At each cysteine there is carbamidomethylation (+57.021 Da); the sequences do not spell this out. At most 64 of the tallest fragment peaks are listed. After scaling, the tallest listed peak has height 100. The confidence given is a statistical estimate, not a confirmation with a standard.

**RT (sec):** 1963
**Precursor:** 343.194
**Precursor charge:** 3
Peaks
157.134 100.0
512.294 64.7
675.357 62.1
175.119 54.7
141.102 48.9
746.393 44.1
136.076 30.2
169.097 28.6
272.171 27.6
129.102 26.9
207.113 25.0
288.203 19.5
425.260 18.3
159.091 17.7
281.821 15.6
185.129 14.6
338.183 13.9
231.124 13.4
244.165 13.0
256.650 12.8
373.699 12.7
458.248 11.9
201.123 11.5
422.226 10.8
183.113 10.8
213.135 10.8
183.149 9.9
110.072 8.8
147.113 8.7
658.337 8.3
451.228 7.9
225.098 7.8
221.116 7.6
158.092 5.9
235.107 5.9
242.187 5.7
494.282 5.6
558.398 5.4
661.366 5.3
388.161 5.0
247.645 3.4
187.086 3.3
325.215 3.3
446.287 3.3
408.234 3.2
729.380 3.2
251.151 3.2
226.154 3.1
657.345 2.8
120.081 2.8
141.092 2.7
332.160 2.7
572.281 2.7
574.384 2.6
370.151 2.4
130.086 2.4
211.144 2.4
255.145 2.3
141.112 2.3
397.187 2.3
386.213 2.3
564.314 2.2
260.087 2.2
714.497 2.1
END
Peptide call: AIPAYSHLR [0.99]
Modifications: none
Molecular formula: C47H74N14O12
Explained intensity: 75%
Backbone bonds with an ion: 7 of 8
Protein match: Protocadherin Fat 1 (FAT1, Q14517)
Position in protein: 391-399
What each peak is:
175.119  y1
288.203  y2
425.260  y3
213.135  y3^2
512.294  y4
256.650  y4^2
675.357  y5
338.183  y5^2
746.393  y6
373.699  y6^2
422.226  y7^2
281.821  y7^3
185.129  b2
158.092  y1-17
408.234  y3-17
494.282  y4-18
247.645  y4-18^2
657.345  y5-18
658.337  y5-17
157.134  a2
141.102  internal PA-28
169.097  internal PA
183.149  internal IP-28
207.113  internal AY-28
211.144  internal IP
225.098  internal SH
235.107  internal AY
251.151  internal HL
332.160  internal PAY
370.151  internal YSH-18
388.161  internal YSH
110.072  immonium H
136.076  immonium Y

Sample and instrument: Biological source: Homo sapiens. enzyme=trypsin. Fragmentation | HCD.